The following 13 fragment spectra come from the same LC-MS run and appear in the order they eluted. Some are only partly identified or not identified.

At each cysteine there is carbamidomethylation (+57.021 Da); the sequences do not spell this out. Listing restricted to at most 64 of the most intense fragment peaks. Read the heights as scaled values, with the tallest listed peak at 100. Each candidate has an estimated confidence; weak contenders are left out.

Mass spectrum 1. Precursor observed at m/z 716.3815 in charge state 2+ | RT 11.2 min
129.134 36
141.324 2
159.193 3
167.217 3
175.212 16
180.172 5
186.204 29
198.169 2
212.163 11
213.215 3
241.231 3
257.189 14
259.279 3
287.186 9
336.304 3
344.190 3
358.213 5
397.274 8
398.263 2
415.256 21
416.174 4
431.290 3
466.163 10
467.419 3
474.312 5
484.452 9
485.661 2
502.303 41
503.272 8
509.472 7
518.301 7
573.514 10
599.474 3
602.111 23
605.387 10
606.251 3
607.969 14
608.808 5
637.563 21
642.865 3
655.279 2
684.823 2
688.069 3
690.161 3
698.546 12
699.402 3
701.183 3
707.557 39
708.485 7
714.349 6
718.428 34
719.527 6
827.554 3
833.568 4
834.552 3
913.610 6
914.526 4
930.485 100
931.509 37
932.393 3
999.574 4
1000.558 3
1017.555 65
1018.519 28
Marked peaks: 518.301 is y4; 718.428 is y6 +LS; 930.485 is y8 +PD; 714.349 is b8
Peptide call: GTAGKSPDLSSQKR - toss-up

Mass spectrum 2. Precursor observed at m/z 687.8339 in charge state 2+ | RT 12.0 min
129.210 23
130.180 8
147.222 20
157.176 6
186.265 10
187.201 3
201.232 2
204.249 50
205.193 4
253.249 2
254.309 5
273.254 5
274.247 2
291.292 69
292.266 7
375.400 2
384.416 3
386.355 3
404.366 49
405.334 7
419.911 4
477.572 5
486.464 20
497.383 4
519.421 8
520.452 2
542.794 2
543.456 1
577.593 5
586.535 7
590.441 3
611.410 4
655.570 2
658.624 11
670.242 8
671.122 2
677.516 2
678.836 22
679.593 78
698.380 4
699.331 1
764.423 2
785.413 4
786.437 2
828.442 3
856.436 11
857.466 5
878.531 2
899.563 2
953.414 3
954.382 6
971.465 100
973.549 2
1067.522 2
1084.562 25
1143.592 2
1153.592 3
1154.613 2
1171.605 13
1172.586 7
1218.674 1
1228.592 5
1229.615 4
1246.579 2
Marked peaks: 953.414 is b9-18; 954.382 is b9-17; 678.836 is precursor-18^2+
Peptide call: RPNENSSADISGK - toss-up

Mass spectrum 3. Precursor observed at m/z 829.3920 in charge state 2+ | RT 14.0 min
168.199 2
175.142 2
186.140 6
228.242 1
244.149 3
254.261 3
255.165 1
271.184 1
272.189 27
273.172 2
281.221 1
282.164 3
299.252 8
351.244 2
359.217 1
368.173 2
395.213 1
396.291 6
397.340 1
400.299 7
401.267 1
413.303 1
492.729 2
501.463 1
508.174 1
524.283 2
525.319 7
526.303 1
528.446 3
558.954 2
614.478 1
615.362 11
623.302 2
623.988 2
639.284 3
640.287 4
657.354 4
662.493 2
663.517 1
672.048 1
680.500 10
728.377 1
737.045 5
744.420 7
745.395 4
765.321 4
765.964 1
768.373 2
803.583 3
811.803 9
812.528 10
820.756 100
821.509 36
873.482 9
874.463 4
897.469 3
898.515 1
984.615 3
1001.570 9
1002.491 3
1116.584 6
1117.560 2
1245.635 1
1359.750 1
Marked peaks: 615.362 is y5; 639.284 is b6-18
Peptide call: QGINEDQEESQKPR - toss-up

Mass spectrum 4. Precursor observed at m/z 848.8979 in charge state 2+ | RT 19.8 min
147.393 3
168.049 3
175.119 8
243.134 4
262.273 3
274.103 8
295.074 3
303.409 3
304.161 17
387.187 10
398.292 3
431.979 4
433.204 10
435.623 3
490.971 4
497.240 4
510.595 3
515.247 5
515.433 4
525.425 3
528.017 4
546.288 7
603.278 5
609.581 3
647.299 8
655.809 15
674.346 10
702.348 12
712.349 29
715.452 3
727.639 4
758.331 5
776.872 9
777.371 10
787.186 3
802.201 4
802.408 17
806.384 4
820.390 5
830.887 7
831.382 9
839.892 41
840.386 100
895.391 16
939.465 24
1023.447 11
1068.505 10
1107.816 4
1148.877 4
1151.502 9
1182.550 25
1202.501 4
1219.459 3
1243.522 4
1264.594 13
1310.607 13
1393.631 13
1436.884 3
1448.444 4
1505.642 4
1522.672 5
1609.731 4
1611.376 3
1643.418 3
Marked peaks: 175.119 is y1 +R; 304.161 is y2 +E; 433.204 is y3 +E; 546.288 is y4 +L; 674.346 is y5 +Q; 802.408 is y6 +Q; 939.465 is y7 +H; 1068.505 is y8 +E; 1182.550 is y9 +N; 1310.607 is y10 +Q; 655.809 is y10^2+; 712.349 is y11^2+ +L; 776.872 is y12^2+ +E; 820.390 is y13^2+ +S; 274.103 is b3 +GSE; 387.187 is b4 +L; 515.247 is b5 +Q; 758.331 is b7 +NE; 895.391 is b8 +H; 1023.447 is b9 +Q; 1151.502 is b10 +Q; 1264.594 is b11 +L; 1393.631 is b12 +E; 1522.672 is b13 +E; 647.299 is y10-17^2+; 497.240 is b5-18; 1505.642 is b13-17; 839.892 is precursor-18^2+; 840.386 is precursor-17^2+; 243.134 is int. EL; 777.371 is y12^2+ M+1
Peptide call: GSELQNEHQQLEER - near certain
Chemical formula: C68H109N23O28 | Mass error: +0.0 ppm | Order not shown by the fragments: none

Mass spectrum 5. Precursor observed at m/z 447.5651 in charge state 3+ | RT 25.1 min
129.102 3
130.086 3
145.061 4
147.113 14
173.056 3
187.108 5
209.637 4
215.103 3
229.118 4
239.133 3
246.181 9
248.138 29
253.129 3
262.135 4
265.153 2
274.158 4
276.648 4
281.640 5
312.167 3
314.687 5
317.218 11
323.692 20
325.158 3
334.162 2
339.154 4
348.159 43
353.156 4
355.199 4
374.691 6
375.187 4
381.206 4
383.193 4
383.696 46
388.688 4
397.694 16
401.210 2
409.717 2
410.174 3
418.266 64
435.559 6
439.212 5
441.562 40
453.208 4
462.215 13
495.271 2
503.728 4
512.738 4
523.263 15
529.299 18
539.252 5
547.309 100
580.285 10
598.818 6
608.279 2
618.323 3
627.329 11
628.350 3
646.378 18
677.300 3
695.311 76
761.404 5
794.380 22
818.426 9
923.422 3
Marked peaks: 147.113 is y1 +K; 246.181 is y2 +V; 317.218 is y3 +A; 418.266 is y4 +T; 209.637 is y4^2+; 547.309 is y5 +E; 274.158 is y5^2+; 646.378 is y6 +V; 323.692 is y6^2+; 761.404 is y7 +D; 381.206 is y7^2+; 818.426 is y8 +G; 409.717 is y8^2+; 598.818 is y12^2+; 627.329 is y13^2+ +G; 145.061 is b2 +SG; 353.156 is b4 +AH; 410.174 is b5 +G; 523.263 is b6 +I; 262.135 is b6^2+; 580.285 is b7 +G; 695.311 is b8 +D; 348.159 is b8^2+; 794.380 is b9 +V; 397.694 is b9^2+; 923.422 is b10 +E; 462.215 is b10^2+; 512.738 is b11^2+ +T; 129.102 is y1-18; 130.086 is y1-17; 529.299 is y5-18; 265.153 is y5-18^2+; 314.687 is y6-18^2+; 618.323 is y13-18^2+; 253.129 is b6-18^2+; 281.640 is b7-18^2+; 677.300 is b8-18; 339.154 is b8-18^2+; 388.688 is b9-18^2+; 453.208 is b10-18^2+; 503.728 is b11-18^2+; 539.252 is b12-18^2+; 495.271 is a6; 441.562 is precursor-18^3+; 173.056 is int. GD; 187.108 is int. DV-28; 215.103 is int. DV; 229.118 is int. VE
Peptide call: SGAHGIGDVETAVK - near certain
Chemical formula: C56H93N17O21 | Mass error: +0.2 ppm | Order not shown by the fragments: A3-H4

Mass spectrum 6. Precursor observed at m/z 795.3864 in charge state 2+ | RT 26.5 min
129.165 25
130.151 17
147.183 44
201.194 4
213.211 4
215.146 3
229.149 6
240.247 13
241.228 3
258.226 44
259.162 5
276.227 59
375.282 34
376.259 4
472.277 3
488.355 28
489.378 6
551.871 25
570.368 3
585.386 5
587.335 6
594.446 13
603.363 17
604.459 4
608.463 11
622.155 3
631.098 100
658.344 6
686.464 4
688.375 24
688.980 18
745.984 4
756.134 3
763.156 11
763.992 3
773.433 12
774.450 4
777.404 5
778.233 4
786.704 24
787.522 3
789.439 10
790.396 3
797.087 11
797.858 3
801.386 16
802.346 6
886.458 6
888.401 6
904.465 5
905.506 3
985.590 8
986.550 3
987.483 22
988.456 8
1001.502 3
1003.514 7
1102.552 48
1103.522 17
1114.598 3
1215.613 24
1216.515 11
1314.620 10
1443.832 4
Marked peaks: 1003.514 is y9; 801.386 is b7; 1314.620 is b12
Peptide call: VDDTRVDADDIVEK - toss-up

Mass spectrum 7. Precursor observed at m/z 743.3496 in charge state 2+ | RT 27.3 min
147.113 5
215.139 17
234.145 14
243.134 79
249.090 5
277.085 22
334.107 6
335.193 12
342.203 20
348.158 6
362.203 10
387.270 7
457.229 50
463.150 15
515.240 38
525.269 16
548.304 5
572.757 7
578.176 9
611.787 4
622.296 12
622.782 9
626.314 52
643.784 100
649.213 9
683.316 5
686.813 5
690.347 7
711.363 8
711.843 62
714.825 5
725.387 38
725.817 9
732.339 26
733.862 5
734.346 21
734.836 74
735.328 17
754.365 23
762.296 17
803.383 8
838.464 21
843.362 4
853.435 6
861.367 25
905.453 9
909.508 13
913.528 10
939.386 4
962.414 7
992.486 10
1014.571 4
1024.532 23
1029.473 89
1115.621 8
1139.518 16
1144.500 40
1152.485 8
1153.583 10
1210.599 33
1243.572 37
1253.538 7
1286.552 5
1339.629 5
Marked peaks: 147.113 is y1 +K; 732.339 is y6; 803.383 is y7 +A; 1029.473 is y9 +PE; 515.240 is y9^2+; 1144.500 is y10 +D; 572.757 is y10^2+; 1243.572 is y11 +V; 622.296 is y11^2+; 686.813 is y12^2+ +E; 243.134 is b2 +IE; 342.203 is b3 +V; 457.229 is b4 +D; 754.365 is b7 +PEA; 215.139 is a2; 734.346 is precursor-18^2+; 734.836 is precursor-17^2+
Peptide call: IEVDPEAPTEEEK - near certain
Chemical formula: C63H100N14O27 | Mass error: -2.4 ppm | Order not shown by the fragments: P5-E6, P8-E12

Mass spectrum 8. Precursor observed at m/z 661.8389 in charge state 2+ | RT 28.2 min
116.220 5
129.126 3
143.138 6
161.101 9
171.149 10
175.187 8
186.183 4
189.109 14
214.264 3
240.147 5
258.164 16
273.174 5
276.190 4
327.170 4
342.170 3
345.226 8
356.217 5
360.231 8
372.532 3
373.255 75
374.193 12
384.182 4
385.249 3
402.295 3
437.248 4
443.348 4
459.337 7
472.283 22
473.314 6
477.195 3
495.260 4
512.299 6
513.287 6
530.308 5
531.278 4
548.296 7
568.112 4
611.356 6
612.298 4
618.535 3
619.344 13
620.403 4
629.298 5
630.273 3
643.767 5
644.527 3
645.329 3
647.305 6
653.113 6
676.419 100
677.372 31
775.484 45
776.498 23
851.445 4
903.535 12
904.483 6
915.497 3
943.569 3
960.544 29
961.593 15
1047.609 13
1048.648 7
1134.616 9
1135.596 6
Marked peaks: 472.283 is y4; 619.344 is y5 +F; 960.544 is y9; 647.305 is b7; 629.298 is b7-18; 630.273 is b7-17
Peptide call: STSSGQVGFVPTR - very likely
Chemical formula: C56H91N17O20 | Mass error: +0.5 ppm | Order not shown by the fragments: S1-S4, G5-V7, V10-R13

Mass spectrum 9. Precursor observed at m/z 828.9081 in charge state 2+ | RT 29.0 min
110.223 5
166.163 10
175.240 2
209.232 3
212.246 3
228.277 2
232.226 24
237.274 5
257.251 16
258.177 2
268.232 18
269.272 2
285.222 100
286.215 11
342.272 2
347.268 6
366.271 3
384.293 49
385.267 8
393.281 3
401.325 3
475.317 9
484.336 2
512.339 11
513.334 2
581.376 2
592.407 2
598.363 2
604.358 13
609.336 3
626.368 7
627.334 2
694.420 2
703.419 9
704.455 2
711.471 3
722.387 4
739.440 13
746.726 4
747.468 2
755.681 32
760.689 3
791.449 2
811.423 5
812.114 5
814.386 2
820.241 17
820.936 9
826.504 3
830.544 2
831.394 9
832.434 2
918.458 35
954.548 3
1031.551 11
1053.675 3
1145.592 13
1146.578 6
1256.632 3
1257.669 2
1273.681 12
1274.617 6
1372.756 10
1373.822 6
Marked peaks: 831.394 is y7
Peptide call: FHVQNLSQVEQDGR - toss-up

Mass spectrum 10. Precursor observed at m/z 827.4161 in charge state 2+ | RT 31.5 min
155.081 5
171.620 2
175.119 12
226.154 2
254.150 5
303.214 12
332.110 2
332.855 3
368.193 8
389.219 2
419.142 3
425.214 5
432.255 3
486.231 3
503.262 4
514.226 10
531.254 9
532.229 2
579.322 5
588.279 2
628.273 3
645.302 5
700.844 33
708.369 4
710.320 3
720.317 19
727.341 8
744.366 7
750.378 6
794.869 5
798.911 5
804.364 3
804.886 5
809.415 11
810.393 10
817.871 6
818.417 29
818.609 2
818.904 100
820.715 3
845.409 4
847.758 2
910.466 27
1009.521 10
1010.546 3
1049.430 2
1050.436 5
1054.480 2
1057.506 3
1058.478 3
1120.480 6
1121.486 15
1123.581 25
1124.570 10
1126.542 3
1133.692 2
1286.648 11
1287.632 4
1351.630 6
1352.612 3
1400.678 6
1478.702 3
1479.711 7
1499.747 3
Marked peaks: 175.119 is y1 +R; 303.214 is y2 +K; 432.255 is y3 +E; 579.322 is y4 +F; 708.369 is y5 +E; 809.415 is y6 +T; 910.466 is y7 +T; 1009.521 is y8 +V; 1123.581 is y9 +N; 1286.648 is y10 +Y; 1400.678 is y11 +N; 700.844 is y11^2+; 1499.747 is y12 +V; 750.378 is y12^2+; 798.911 is y13^2+ +P; 155.081 is b2 +GP; 254.150 is b3 +V; 368.193 is b4 +N; 531.254 is b5 +Y; 645.302 is b6 +N; 744.366 is b7 +V; 845.409 is b8 +T; 1351.630 is b12; 1479.711 is b13 +K; 514.226 is b5-17; 628.273 is b6-17; 727.341 is b7-17; 1057.506 is b10-18; 1058.478 is b10-17; 226.154 is a3; 503.262 is a5; 818.417 is precursor-18^2+; 818.904 is precursor-17^2+; 588.279 is int. PVNYN
Peptide call: GPVNYNVTTEFEKR - near certain
Chemical formula: C73H112N20O24 | Mass error: +1.1 ppm | Order not shown by the fragments: none

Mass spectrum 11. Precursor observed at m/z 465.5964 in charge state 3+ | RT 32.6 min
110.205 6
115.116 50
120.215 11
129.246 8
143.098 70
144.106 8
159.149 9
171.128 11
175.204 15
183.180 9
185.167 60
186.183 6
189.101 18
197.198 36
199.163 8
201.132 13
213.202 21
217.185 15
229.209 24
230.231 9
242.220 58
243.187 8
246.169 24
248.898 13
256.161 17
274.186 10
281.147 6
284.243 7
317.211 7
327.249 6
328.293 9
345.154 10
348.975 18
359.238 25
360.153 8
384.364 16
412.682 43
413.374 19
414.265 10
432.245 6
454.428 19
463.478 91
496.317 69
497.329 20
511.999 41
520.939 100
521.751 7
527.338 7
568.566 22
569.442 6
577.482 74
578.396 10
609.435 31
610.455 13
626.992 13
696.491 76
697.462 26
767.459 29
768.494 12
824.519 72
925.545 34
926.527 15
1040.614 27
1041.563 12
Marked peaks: 359.238 is y3 +LAR; 767.459 is y7
Peptide call: AAVLDTGASIHLAR - toss-up

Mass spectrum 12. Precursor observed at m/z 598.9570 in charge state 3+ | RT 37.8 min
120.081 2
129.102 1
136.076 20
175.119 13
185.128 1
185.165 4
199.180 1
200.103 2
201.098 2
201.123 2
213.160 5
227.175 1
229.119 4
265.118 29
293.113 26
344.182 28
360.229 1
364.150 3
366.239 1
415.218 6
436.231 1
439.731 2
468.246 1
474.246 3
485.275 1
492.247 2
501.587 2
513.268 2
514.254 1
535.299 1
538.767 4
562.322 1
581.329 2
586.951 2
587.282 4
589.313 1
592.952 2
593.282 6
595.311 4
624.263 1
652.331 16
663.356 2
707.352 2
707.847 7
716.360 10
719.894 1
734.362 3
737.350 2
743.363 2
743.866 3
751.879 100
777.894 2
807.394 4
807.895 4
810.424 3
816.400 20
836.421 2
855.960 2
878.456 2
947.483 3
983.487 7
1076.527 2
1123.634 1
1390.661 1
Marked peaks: 175.119 is y1 +R; 436.231 is y3 +NF; 535.299 is y4 +V; 663.356 is y5 +Q; 810.424 is y6 +F; 947.483 is y7 +H; 474.246 is y7^2+; 1076.527 is y8 +E; 538.767 is y8^2+; 595.311 is y9^2+ +L; 652.331 is y10^2+ +N; 716.360 is y11^2+ +Q; 751.879 is y12^2+ +A; 501.587 is y12^3+; 816.400 is y13^2+ +E; 293.113 is b2 +YE; 364.150 is b3 +A; 707.352 is y11-18^2+; 707.847 is y11-17^2+; 743.363 is y12-17^2+; 807.394 is y13-18^2+; 265.118 is a2; 592.952 is precursor-18^3+; 593.282 is precursor-17^3+; 200.103 is int. AQ; 120.081 is immonium F; 136.076 is immonium Y; 743.866 is y12-17^2+ M+1; 807.895 is y13-18^2+ M+1
Peptide call: YEAQNLEHFQVNFR - near certain
Chemical formula: C81H115N23O24 | Mass error: +0.4 ppm | Order not shown by the fragments: N12-F13

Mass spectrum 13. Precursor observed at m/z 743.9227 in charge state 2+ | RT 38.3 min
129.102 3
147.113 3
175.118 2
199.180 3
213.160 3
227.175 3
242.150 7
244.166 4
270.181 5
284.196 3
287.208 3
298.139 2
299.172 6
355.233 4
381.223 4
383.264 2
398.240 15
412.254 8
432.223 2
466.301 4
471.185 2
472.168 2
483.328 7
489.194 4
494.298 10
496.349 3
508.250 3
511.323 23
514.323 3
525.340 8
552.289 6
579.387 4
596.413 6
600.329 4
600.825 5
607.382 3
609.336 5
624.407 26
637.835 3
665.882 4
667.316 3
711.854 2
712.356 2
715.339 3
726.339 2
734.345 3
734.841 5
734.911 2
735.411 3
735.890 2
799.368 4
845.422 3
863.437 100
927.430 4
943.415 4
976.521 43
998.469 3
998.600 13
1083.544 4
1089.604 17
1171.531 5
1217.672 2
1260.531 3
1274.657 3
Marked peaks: 147.113 is y1 +K; 381.223 is y3 +PH; 552.289 is y5 +GN; 667.316 is y6 +D; 863.437 is y8 +PV; 432.223 is y8^2+; 976.521 is y9 +L; 1089.604 is y10 +I; 1217.672 is y11 +Q; 609.336 is y11^2+; 665.882 is y12^2+ +L; 270.181 is b3 +VGL; 398.240 is b4 +Q; 511.323 is b5 +I; 624.407 is b6 +L; 845.422 is y8-18; 600.329 is y11-18^2+; 600.825 is y11-17^2+; 494.298 is b5-17; 607.382 is b6-17; 129.102 is a2; 483.328 is a5; 596.413 is a6; 734.911 is precursor-18^2+; 735.411 is precursor-17^2+; 199.180 is int. IL-28; 227.175 is int. IL; 242.150 is int. LQ; 299.172 is int. GLQ; 355.233 is int. LQI; 412.254 is int. GLQI
Peptide call: VGLQILPVDGNPHK - near certain
Chemical formula: C67H111N19O19 | Mass error: +0.3 ppm | Order not shown by the fragments: V1-G2, P7-V8, G10-N11, P12-H13

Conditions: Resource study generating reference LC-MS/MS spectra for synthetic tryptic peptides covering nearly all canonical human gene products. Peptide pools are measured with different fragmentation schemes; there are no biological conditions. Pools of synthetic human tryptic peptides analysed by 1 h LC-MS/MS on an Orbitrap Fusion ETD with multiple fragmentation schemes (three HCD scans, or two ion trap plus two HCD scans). Recorded for this sample: run type: standard. Fragmentation method: HCD. No biological sample was used; the peptides were synthesised.